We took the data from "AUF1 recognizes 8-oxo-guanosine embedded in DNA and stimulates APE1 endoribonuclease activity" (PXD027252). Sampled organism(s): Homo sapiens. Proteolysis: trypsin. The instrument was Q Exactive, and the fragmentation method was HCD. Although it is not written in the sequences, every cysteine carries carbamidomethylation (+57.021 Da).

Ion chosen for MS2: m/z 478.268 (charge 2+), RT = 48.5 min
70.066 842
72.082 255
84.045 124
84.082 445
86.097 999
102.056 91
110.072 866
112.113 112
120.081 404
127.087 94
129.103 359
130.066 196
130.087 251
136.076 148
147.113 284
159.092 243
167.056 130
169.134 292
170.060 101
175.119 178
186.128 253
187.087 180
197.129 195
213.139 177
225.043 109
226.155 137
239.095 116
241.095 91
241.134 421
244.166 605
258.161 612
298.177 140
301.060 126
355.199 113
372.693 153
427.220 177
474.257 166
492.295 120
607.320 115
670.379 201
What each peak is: y1 +K (147.113), y2 +P (244.166), y4 +TE (474.257), y6 +PV (670.379), y1-18 (129.103), y1-17 (130.087), y2-18 (226.155), y3-18 (355.199), a2 (258.161), internal-PVT (298.177), internal-PVTE (427.220), Imm-P (70.066), Imm-V (72.082), Imm-E-18 (84.045), Imm-K-17 (84.082), Imm-E (102.056), Imm-W (159.092)
Possible peptides: {"WVPVTEPK": "confident"}
Molecular formula: C46H70N10O12
Matched intensity: 47%
Protein: B-cell CLL/lymphoma 7 protein family member A (BCL7A, Q4VC05)
Precursor neutral mass: 954.521 Da
Residues whose order the peaks leave open: W1-V2, P3-V4, T5-E6